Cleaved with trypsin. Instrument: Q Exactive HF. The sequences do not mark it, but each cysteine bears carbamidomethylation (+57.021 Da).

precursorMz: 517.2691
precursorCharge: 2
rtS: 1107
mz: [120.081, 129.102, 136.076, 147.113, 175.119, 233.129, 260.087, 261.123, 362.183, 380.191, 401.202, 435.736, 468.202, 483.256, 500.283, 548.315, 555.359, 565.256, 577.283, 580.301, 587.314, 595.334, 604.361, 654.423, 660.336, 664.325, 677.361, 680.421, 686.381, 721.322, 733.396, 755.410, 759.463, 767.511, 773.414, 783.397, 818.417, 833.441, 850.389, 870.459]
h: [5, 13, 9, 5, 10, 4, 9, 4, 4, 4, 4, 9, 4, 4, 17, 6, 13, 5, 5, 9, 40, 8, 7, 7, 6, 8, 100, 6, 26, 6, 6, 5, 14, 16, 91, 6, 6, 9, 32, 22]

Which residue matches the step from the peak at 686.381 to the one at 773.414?
Observed 87.033, residue mass 87.032, matched to serine (S).

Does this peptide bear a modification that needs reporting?
No, nothing to report.

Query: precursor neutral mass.
It is 1032.524 Da, since (m/z − 1.00728) × 2 gives that value.

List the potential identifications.
YPSVSPLDR (confidence 0.99)

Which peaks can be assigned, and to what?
{"y7": 773.414, "y5": 587.314, "y6": 686.381, "y8": 870.459, "y4": 500.283, "y1": 175.119, "imm Y": 136.076, "y8^2": 435.736, "y7-18": 755.410, "b2": 261.123, "a2": 233.129, "y4-17": 483.256}